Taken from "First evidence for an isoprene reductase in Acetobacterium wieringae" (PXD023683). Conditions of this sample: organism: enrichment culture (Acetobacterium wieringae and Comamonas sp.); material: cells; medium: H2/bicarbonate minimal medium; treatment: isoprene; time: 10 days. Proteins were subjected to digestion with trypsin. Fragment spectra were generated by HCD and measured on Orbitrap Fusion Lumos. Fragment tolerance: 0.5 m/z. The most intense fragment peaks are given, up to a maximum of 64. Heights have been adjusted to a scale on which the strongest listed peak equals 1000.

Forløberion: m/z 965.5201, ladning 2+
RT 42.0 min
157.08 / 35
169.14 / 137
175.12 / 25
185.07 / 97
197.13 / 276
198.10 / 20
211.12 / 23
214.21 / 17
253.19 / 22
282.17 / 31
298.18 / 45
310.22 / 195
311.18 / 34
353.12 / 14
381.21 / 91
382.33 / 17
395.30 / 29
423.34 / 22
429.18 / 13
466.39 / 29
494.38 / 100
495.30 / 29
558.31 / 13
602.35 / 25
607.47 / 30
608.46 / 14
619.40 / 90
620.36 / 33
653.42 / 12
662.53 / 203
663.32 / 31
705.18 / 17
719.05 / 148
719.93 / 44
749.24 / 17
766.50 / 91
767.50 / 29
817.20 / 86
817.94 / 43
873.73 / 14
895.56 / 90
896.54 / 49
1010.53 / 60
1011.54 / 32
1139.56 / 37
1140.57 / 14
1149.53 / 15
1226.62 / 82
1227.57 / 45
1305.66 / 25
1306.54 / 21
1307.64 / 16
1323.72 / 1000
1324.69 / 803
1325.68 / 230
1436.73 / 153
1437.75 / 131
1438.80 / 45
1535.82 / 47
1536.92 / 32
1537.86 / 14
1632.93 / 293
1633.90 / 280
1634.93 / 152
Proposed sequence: ALIPVLPSEDEFPYAIR
Confidence in the match: 99%
Calculated mass: 1929.0248 Da | Precursor mass error: +0.5 ppm | Backbone bonds with an ion: 12 of 16 | Order not shown by the fragments: A1-L2, P13-I16
Annotation: 175.12: y1, 185.07: b2, 298.18: b3, 395.30: b4, 466.39: a5, 494.38: b5, 495.30: b5 isotope, 602.35: y5-NH3, 607.47: b6, 608.46: b6 isotope, 619.40: y5, 620.36: y5 isotope, 662.53: y11 2+, 719.05: y12 2+, 766.50: y6, 767.50: y6 isotope, 817.20: y14 2+, 895.56: y7, 896.54: y7 isotope, 1010.53: y8, 1011.54: y8 isotope, 1139.56: y9, 1140.57: y9 isotope, 1226.62: y10, 1227.57: y10 isotope, 1305.66: y11-H2O, 1323.72: y11, 1324.69: y11 isotope, 1436.73: y12, 1437.75: y12 isotope, 1535.82: y13, 1536.92: y13 isotope, 1632.93: y14, 1633.90: y14 isotope